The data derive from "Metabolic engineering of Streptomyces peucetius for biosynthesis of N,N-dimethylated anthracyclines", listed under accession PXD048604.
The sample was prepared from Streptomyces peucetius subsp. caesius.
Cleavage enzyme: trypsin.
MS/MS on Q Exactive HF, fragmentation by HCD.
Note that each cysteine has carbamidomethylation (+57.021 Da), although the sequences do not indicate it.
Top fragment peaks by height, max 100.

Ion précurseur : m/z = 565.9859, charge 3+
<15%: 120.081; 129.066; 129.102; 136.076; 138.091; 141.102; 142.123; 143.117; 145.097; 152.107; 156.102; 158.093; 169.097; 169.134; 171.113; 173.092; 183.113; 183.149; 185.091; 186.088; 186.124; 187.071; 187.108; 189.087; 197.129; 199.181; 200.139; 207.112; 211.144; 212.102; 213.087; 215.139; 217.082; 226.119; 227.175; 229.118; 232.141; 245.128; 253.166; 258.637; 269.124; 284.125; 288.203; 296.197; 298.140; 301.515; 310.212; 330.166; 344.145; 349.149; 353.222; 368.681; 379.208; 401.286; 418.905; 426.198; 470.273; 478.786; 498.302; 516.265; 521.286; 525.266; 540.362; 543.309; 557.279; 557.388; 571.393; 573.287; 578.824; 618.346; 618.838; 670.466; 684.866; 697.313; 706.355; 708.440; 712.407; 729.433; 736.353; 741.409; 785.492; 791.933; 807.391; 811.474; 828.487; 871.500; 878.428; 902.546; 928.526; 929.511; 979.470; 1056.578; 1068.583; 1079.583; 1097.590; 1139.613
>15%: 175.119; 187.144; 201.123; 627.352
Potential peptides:
- ITLDPAEQVGDLLRR [secure]
Modifications: none
Molecular formula: C73H126N22O24
Precursor mass error: +2.6 ppm
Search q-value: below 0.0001
Neutral mass: 1694.936 Da
Peaks accounted for: 175.119 y1, 557.388 y4, 729.433 y6, 478.786 y8^2, 543.309 y9^2, 578.824 y10^2, 627.352 y11^2, 684.866 y12^2, 741.409 y13^2, 791.933 y14^2, 215.139 b2, 158.093 y1-NH3, 540.362 y4-NH3, 712.407 y6-NH3, 811.474 y7-NH3, 470.273 y8-NH3^2, 1068.583 y9-NH3, 1139.613 y10-NH3, 618.346 y11-H2O^2, 618.838 y11-NH3^2, 197.129 b2-H2O, 310.212 b3-H2O, 187.144 a2, 141.102 internal-PA-CO, 169.097 internal-PA, 185.091 internal-DP-CO, 199.181 internal-LL-CO, 201.123 internal-LD-CO, 213.087 internal-DP, 227.175 internal-LL, 229.118 internal-LD, 284.125 internal-DPA, 298.140 internal-PAE, 330.166 internal-TLD, 426.198 internal-PAEQ, 498.302 internal-DLLR, 525.266 internal-PAEQV